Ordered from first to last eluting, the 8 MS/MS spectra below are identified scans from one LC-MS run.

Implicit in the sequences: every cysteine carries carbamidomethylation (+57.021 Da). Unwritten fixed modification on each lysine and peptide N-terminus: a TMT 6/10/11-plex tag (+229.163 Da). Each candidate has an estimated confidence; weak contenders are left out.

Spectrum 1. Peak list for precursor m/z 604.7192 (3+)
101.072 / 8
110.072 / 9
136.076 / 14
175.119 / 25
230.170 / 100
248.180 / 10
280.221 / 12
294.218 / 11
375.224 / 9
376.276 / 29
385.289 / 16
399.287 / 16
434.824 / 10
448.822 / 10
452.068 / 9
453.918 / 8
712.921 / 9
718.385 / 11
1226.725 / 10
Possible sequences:
1. KPIVVVGSSALQR (prob. 90%)
Peaks accounted for:
101.072: immonium Q
175.119: y1
230.170: cleaved tag
294.218: b1++
399.287: b3++
448.822: b4++
718.385: y7

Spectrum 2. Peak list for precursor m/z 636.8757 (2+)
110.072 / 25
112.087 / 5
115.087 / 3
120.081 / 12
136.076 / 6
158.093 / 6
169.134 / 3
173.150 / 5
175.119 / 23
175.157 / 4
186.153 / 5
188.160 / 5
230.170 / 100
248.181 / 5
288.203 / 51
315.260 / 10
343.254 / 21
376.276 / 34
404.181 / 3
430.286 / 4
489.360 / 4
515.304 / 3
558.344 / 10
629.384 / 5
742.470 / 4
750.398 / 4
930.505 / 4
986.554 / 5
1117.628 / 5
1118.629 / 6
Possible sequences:
1. LSQALQDLR (prob. 99%)
Peaks accounted for:
112.087: immonium R-NH3
158.093: y1-NH3
175.119: y1
230.170: cleaved tag
288.203: y2
315.260: a1
343.254: b1
430.286: b2
558.344: b3
629.384: b4
742.470: b5
930.505: y8

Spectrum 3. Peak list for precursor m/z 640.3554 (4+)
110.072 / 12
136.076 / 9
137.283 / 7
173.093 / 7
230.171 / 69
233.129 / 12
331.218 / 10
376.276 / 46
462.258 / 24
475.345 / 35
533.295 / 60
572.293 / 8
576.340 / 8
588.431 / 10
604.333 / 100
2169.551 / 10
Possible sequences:
1. TMAAPYAEEYKEQLVK (prob. 90%)
Peaks accounted for:
136.076: immonium Y
230.171: cleaved tag
331.218: b1
376.276: y1
462.258: b2
475.345: y2
533.295: b3
576.340: a4
588.431: y3
604.333: b4

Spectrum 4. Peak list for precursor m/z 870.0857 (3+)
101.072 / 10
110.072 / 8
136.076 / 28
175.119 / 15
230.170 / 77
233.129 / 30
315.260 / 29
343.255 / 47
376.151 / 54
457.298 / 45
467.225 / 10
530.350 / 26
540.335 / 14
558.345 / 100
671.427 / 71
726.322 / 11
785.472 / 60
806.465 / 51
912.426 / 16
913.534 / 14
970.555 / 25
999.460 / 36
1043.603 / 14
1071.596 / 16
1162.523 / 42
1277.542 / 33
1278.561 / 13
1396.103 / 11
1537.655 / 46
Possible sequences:
1. INTLNQGTPYDYSSVMQYER (prob. 99%)
Peaks accounted for:
101.072: immonium Q
136.076: immonium Y
175.119: y1
230.170: cleaved tag
315.260: a1
343.255: b1
376.151: int. PYD
457.298: b2
467.225: y3
530.350: a3
540.335: b3-H2O
558.345: b3
671.427: b4
726.322: y5
785.472: b5
912.426: y7
913.534: b6
970.555: b7
999.460: y8
1043.603: a8
1071.596: b8
1162.523: y9
1277.542: y10
1537.655: y12

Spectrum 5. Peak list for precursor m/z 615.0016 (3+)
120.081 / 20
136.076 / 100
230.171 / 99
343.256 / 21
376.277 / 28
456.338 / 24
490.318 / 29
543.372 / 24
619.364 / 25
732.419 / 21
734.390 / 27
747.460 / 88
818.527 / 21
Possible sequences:
1. LLSFGYAQDENK (prob. 99%)
Peaks accounted for:
120.081: immonium F
136.076: immonium Y
230.171: cleaved tag
343.256: b1
376.277: y1
456.338: b2
490.318: y2
543.372: b3
619.364: y3
734.390: y4
747.460: b5

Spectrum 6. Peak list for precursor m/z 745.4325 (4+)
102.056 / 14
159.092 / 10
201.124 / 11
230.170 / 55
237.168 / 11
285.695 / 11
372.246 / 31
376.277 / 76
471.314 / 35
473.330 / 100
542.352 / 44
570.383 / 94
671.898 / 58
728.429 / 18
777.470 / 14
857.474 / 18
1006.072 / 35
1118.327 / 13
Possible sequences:
1. AAVAWEAGKPLSIEEVEVAPPK (prob. 90%)
Peaks accounted for:
102.056: immonium E
159.092: immonium W
201.124: int. LS
230.170: cleaved tag
237.168: y2++
285.695: y3++
372.246: b2
376.277: y1
471.314: b3
473.330: y2
542.352: b4
570.383: y3
671.898: b9++
728.429: b5
857.474: b6
1006.072: b15++

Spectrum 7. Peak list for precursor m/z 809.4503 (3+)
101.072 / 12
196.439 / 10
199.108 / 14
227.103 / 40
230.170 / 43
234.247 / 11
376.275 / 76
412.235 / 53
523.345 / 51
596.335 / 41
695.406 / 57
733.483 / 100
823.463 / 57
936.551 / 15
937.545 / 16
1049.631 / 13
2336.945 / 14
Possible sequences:
1. HTQVQILPEMGETPLFK (prob. 99%)
Peaks accounted for:
101.072: immonium Q
199.108: int. TP
227.103: int. PE
230.170: cleaved tag
376.275: y1
412.235: b5++
523.345: y2
596.335: b3
695.406: b4
733.483: y4
823.463: b5
936.551: b6
1049.631: b7

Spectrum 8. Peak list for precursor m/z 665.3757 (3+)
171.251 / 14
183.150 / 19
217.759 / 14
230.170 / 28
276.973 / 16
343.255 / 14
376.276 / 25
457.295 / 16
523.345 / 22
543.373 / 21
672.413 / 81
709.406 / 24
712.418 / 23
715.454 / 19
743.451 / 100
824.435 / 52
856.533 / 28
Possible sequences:
1. LSIEALNSLDGEFK (prob. 99%)
Peaks accounted for:
230.170: cleaved tag
343.255: b1
376.276: y1
523.345: y2
543.373: b3
672.413: b4
709.406: y4
715.454: a5
743.451: b5
824.435: y5
856.533: b6

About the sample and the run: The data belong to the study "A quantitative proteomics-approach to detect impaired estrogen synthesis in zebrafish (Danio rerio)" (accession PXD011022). The sample was obtained from Danio rerio. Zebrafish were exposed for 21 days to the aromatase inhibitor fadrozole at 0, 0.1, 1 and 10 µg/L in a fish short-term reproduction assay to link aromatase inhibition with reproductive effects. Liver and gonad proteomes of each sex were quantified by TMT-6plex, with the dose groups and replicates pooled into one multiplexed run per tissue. Sample details: material: testis; time: 21 days exposure. Proteins were digested with trypsin. The measurements were made on Q Exactive.